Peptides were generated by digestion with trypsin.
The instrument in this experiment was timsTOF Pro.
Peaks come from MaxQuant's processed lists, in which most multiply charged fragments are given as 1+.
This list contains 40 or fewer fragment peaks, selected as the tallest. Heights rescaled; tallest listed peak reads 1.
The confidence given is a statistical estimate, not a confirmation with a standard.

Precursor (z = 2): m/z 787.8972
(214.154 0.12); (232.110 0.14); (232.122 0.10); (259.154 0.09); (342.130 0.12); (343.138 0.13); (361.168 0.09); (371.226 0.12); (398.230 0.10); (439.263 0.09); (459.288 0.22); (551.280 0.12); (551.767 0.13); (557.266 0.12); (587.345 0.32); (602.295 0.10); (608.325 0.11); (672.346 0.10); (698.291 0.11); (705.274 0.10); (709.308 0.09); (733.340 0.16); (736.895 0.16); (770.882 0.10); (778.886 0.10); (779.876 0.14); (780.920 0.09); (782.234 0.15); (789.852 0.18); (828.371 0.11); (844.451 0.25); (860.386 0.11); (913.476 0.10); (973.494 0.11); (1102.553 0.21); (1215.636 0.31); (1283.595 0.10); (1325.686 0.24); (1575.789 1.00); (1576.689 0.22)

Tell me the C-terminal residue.
Lysine (K).

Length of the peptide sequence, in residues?
Number of residues: 13.

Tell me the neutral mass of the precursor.
Applying (m/z − 1.00728) × 2 yields 1573.780 Da.

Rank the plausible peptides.
1. CKQLEEEQQALQK (0.99)

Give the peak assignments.
232.110,b2
343.138,b3-17
371.226,y3-17
459.288,y4
551.767,y9^2+
587.345,y5
602.295,b5
608.325,y10^2+
672.346,y11^2+
778.886,p-18^2+
844.451,y7
860.386,b7
973.494,y8
1102.553,y9
1215.636,y10
1283.595,b11-17
1325.686,y11-18

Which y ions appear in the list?
y4, y5, y7, y8, y9, y10 and y11.